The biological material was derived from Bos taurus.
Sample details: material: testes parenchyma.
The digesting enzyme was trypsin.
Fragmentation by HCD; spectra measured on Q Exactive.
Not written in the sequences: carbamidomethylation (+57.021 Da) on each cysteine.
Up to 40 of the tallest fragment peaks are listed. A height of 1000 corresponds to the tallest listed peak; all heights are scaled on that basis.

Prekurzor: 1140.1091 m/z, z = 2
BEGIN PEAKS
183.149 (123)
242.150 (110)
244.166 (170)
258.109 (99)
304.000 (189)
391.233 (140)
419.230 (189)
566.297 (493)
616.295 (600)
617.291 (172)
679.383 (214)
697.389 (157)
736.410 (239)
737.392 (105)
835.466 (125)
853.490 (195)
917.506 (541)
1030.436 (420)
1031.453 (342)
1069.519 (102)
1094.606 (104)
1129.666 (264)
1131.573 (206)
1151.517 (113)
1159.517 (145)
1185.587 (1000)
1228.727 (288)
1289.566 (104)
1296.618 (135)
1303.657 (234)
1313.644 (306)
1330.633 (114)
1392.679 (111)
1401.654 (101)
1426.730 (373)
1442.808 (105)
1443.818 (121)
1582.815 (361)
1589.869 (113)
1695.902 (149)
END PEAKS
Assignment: EPPLFLGVLQPNTELQQAER (prob. 90%)
Modifications: none; Formula: C102H163N27O32; Intensity explained: 44%; Backbone bonds with an ion: 5 of 19; From protein: Adipocyte plasma membrane-associated protein (APMAP, A0AAA9SP03); Protein positions: 134-153; Species: Bos taurus; Observed mass: 2278.204 Da
Fragment matches: y10 1185.587 | y11 1313.644 | y12 1426.730 | y14 1582.815 | y15 1695.902 | b6 697.389 | b8 853.490 | y11-NH3 1296.618 | b4-H2O 419.230 | b5-H2O 566.297 | b6-H2O 679.383 | b7-H2O 736.410 | b8-H2O 835.466 | int. LQ 242.150